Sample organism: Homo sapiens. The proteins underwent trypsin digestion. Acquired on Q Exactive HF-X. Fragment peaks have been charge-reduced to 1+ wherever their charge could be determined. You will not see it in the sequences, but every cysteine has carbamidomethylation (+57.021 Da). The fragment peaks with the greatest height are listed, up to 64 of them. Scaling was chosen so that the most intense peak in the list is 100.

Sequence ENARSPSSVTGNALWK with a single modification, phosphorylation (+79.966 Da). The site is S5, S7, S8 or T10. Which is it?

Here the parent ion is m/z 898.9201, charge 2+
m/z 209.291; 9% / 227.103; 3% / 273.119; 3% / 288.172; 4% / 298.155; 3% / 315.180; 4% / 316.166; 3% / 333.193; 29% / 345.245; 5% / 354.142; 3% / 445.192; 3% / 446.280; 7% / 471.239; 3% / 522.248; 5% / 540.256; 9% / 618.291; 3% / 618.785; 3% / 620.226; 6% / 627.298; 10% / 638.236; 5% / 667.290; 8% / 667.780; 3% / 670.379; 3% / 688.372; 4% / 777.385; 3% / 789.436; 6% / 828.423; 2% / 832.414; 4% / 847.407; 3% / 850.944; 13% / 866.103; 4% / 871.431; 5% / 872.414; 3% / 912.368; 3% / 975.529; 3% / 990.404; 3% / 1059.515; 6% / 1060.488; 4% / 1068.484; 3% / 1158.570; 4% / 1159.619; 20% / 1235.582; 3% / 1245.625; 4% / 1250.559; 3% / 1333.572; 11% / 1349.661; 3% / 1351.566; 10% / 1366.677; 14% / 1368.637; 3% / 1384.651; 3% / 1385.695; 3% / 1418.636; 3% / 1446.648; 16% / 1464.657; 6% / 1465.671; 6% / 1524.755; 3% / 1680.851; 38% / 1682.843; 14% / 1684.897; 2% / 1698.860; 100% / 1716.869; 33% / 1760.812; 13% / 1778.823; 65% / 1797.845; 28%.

b5 at 638.236 and y11 at 1159.619 can be matched with the modification on S5, but not with it on S7. Checked against b5 at 638.236, y9 at 975.529 and y11 at 1159.619: S5 fits, no fit for S8. Ion evidence (b5 at 638.236, y7 at 789.436 and y11 at 1159.619) fits S5, not T10. The position is S5, as in ENARS(+79.97)PSSVTGNALWK.

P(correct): 0.99
Identified fragments: 273.119 -> int. TGN, 316.166 -> y2-NH3, 333.193 -> y2, 446.280 -> y3, 471.239 -> b4, 540.256 -> b5-H3PO4, 620.226 -> b5-H2O, 627.298 -> b13-H3PO4^2, 638.236 -> b5, 667.290 -> b13-H2O^2, 667.780 -> b13-NH3^2, 688.372 -> y6, 777.385 -> y14^2, 789.436 -> y7, 975.529 -> y9, 990.404 -> b9-H2O, 1159.619 -> y11, 1333.572 -> b13-H2O, 1351.566 -> b13, 1366.677 -> b14-H3PO4, 1446.648 -> b14-H2O, 1464.657 -> b14, 1465.671 -> y13-NH3